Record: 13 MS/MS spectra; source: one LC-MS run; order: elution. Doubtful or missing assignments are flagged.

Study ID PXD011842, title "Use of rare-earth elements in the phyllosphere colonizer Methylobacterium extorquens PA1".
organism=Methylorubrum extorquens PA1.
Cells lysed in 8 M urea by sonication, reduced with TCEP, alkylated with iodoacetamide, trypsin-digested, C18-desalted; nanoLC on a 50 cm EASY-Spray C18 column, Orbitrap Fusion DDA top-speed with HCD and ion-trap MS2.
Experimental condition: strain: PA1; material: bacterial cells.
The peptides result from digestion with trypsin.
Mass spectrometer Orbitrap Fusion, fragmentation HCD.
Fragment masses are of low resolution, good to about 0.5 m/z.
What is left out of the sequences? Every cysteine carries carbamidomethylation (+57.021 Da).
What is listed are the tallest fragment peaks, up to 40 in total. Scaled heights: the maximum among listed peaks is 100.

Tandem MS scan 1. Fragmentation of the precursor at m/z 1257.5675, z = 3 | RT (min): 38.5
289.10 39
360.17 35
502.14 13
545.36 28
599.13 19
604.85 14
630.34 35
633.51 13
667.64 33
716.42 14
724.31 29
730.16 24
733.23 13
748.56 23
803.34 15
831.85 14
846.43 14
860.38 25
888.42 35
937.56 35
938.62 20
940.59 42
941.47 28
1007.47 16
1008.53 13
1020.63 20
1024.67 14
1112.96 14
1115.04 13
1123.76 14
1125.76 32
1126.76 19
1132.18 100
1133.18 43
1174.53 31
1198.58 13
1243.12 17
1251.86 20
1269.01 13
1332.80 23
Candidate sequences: unknown
Observed mass: 3769.681 Da

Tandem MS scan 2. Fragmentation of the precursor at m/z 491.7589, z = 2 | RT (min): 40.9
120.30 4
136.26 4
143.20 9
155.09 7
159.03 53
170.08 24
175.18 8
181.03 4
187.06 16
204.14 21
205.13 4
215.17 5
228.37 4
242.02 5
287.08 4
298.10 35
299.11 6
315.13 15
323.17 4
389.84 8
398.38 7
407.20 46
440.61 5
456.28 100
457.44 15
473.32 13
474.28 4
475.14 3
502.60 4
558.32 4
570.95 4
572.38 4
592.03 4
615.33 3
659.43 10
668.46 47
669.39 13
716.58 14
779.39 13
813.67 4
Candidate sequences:
  WQPDPAIR	strong, 90%
Explained intensity: 46% | Observed mass: 981.503 Da
Assignments: y1 = 175.18, y4 = 456.28, y6 = 668.46, b2 = 315.13, y7-NH3 = 779.39, y7-H2O^2 = 389.84, b2-NH3 = 298.10, a2 = 287.08, y4 isotope = 457.44, y6 isotope = 669.39

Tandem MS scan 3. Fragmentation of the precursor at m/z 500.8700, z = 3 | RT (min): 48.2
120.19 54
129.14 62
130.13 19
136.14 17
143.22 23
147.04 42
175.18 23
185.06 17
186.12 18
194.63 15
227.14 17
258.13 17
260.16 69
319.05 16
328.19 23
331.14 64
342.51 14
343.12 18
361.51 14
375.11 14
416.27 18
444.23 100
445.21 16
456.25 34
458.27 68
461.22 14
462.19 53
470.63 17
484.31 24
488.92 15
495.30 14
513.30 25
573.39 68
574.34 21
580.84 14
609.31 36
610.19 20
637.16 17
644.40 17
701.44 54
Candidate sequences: none found
Observed mass: 1499.588 Da

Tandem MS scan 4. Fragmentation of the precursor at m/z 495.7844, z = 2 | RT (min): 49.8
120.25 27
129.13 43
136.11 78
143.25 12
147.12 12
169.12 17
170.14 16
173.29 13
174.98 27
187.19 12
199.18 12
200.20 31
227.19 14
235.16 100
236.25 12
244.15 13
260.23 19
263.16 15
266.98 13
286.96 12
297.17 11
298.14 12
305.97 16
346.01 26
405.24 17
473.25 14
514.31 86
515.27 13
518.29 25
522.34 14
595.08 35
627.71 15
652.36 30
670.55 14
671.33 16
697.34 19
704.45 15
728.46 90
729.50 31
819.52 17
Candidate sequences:
  YVTIPIER	moderate, 80%
Observed mass: 989.554 Da
Assignments: y4 = 514.31, y6 = 728.46, b2 = 263.16, a2 = 235.16, y4 isotope = 515.27, y6 isotope = 729.50

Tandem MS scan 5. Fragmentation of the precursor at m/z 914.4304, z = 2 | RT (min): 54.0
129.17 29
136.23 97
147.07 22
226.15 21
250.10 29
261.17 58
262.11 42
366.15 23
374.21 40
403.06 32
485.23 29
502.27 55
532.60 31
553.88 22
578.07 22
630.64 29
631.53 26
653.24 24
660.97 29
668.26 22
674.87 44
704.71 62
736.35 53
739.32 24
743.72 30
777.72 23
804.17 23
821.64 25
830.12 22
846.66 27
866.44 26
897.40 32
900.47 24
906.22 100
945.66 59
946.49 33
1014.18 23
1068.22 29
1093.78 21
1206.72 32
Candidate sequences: not identified
Observed mass: 1826.846 Da

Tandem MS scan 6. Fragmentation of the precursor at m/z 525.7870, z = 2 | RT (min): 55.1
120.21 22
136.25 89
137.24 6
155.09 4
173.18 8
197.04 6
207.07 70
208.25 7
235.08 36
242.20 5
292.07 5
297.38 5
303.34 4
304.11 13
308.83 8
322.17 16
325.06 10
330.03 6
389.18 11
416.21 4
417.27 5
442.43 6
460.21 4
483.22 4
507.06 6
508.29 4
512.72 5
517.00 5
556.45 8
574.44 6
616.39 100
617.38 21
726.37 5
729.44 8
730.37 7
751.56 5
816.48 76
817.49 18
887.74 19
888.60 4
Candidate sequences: unknown
Observed mass: 1049.559 Da

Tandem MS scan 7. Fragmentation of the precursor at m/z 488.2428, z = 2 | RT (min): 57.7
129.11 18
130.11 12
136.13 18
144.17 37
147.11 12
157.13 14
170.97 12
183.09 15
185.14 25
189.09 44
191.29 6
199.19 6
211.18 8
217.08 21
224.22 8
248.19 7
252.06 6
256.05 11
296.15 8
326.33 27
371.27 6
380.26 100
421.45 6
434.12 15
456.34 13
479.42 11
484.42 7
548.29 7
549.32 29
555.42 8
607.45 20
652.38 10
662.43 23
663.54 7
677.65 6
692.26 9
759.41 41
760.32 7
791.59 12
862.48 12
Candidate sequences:
  DTPLDWTK	very strong, 99%
Explained intensity: 54% | Observed mass: 974.471 Da
Assignments: y1 = 147.11, y2 = 248.19, y3 = 434.12, y4 = 549.32, y5 = 662.43, y6 = 759.41, y6^2 = 380.26, b2 = 217.08, y1-H2O = 129.11, y6-H2O^2 = 371.27, b2-H2O = 199.19, b3-H2O = 296.15, a2 = 189.09, parent-H2O^2 = 479.42, y5 isotope = 663.54, y6 isotope = 760.32

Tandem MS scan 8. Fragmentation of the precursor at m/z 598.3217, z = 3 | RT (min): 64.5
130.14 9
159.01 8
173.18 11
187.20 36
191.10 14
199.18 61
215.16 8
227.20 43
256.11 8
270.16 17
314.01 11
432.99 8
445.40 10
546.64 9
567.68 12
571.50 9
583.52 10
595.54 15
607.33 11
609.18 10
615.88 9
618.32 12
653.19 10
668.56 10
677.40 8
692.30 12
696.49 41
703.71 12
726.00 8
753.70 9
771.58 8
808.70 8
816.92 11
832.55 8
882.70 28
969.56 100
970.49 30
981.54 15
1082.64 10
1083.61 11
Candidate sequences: no confident match
Observed mass: 1791.943 Da

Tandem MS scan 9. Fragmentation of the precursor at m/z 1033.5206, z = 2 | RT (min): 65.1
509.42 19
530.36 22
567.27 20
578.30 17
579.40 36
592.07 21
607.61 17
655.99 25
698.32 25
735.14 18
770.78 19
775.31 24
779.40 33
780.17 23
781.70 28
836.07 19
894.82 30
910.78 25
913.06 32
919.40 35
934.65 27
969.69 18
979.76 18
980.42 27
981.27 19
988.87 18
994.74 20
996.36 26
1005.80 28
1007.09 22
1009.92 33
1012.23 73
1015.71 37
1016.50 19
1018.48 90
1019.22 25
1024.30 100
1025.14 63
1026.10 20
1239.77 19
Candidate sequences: unidentified
Observed mass: 2065.027 Da

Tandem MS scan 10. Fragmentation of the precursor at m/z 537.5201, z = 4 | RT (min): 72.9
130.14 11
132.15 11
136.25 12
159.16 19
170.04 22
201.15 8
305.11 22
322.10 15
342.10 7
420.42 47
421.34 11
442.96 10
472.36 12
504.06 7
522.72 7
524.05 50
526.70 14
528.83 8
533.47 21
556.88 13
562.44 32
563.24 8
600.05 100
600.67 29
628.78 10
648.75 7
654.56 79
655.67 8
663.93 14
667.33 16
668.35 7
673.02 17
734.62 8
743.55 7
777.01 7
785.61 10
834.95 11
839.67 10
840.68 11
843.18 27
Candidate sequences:
  WYLDNEAWWRPIREGR	weak, 60%
Observed mass: 2146.051 Da
Assignments: y9^2 = 628.78, y10^2 = 663.93, y12^2 = 785.61, y12^3 = 524.05, y13^2 = 843.18, y13^3 = 562.44, y14^3 = 600.05, y15^3 = 654.56, a2 = 322.10, imm(Y) = 136.25, imm(W) = 159.16

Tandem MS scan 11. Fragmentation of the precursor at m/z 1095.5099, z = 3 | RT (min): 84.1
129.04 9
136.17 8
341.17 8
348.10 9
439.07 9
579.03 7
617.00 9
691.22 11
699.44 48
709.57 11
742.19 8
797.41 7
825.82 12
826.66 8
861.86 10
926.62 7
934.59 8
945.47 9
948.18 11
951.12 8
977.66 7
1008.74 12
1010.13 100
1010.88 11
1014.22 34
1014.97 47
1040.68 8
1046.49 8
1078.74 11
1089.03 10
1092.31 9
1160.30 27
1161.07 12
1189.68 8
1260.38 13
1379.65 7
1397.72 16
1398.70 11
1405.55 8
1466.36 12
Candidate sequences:
  AGQPPWQSLPWQGEAGPVPDDGDKHGPEISM picked at isotope +1	weak, 45%
  AGQPPWQSLPWEGEAGPVPDDGDKHGPEISM	very weak, 15%
Observed mass: 3283.508 Da (M+1 peak)
Assignments, taking the likeliest candidate: y13 = 1397.72, y13^2 = 699.44, y15^2 = 797.41, y16^2 = 825.82, y17^2 = 861.86, y22^2 = 1160.30, y24^2 = 1260.38, y27^3 = 977.66, y28^3 = 1010.13, b2 = 129.04, y13-H2O = 1379.65, y29-H2O^3 = 1046.49, y26^3 or y19-H2O^2 = 945.47, y13 isotope = 1398.70

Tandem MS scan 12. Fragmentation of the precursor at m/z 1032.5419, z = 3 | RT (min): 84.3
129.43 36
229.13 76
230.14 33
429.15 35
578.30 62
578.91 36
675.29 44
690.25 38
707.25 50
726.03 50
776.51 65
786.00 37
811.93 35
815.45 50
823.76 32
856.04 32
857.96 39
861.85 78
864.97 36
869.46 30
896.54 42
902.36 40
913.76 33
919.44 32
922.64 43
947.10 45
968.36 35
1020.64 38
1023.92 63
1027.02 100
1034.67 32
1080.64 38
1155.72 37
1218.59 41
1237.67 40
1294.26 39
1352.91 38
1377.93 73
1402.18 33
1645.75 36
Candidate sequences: unassigned
Observed mass: 3094.604 Da

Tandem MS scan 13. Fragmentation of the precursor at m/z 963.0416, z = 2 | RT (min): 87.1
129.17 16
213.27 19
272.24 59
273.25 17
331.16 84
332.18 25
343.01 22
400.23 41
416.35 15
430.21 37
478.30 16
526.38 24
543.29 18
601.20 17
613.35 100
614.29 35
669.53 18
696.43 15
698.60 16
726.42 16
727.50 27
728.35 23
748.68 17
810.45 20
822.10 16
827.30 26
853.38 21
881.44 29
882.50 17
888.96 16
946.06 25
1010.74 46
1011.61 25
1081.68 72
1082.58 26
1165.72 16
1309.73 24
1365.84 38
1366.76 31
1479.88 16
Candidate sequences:
  FARALREIGLAAGEPPTR	moderate, 70%
  EWLNVARTLEVSPVRR	very weak, 10%
Observed mass: 1924.069 Da
Assignments, taking the likeliest candidate: y7 = 727.50, y11 = 1081.68, y13 = 1366.76, y14 = 1479.88, b6-NH3 = 698.60, b13-NH3 = 1309.73, y11 isotope = 1082.58